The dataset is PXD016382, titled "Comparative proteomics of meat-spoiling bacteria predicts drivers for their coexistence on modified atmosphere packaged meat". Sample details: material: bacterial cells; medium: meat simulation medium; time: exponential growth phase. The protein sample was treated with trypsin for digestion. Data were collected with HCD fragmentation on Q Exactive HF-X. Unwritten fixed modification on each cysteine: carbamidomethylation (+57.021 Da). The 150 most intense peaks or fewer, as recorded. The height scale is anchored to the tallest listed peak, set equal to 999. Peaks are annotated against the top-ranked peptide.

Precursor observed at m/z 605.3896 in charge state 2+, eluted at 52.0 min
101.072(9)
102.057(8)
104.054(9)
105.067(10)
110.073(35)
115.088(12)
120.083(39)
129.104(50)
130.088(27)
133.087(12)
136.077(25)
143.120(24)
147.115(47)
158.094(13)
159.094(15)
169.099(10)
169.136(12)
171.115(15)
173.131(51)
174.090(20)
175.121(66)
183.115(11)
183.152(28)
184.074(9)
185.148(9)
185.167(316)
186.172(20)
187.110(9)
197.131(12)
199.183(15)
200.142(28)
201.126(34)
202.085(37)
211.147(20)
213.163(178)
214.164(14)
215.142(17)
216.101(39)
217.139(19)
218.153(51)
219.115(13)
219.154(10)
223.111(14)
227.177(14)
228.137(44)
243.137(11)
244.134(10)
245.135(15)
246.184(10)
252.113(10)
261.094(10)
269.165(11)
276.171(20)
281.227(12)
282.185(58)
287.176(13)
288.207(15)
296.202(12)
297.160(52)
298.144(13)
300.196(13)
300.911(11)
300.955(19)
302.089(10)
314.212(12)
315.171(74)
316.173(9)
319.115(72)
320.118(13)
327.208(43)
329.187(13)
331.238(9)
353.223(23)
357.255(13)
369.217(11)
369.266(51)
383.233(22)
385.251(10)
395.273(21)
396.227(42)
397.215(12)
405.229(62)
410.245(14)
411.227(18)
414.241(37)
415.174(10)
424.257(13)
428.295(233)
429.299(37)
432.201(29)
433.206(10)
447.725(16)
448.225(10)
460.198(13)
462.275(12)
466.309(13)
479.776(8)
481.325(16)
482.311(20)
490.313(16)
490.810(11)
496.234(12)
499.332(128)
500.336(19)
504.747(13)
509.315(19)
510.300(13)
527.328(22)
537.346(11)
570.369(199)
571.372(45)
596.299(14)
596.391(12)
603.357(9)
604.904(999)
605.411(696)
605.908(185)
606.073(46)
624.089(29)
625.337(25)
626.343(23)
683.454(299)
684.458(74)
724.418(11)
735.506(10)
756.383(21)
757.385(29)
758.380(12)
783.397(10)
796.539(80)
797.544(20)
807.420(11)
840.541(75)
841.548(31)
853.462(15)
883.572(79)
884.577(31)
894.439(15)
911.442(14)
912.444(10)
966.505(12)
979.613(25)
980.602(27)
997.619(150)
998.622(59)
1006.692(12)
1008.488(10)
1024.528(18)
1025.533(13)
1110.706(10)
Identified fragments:
mz,ion
129.104,y1-H2O
130.088,y1-NH3
147.115,y1
169.099,AP internal
174.090,NS-CO internal
183.152,PI-CO internal
184.074,NS-H2O internal
185.167,a2
186.172,a2 M+1
199.183,LL-CO internal
200.142,y2-H2O
201.126,y2-NH3
202.085,NS internal
211.147,PI internal
213.163,b2
214.164,b2 M+1
218.153,y2
219.154,y2 M+1
227.177,LL internal
228.137,LN internal
282.185,API internal
297.160,LNS-H2O internal
314.212,y3-NH3
315.171,LNS internal
316.173,LNS internal M+1
327.208,b3
331.238,y3
353.223,LAAP internal
385.251,SLLA internal
396.227,b4-H2O
397.215,b4-NH3
414.241,b4
428.295,y4
429.299,y4 M+1
499.332,y5
500.336,y5 M+1
509.315,b5-H2O
510.300,b5-NH3
527.328,b5
570.369,y6
571.372,y6 M+1
596.391,parent-H2O++
683.454,y7
684.458,y7 M+1
796.539,y8
797.544,y8 M+1
883.572,y9
884.577,y9 M+1
979.613,y10-H2O
997.619,y10
998.622,y10 M+1
1110.706,y11
Match: VLNSLLAAPIAK
Confidence: high, 99%
Formula: C56H100N14O15; Calculated monoisotopic mass: 1208.7493 Da; Intensity explained: 44%; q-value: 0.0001; Source protein: Bacterial membrane protein YfhO (CKN69_12305, A0A7Z8G383); Residues: 860-871; Neutral mass: 1208.765 Da; Order taken from the database: none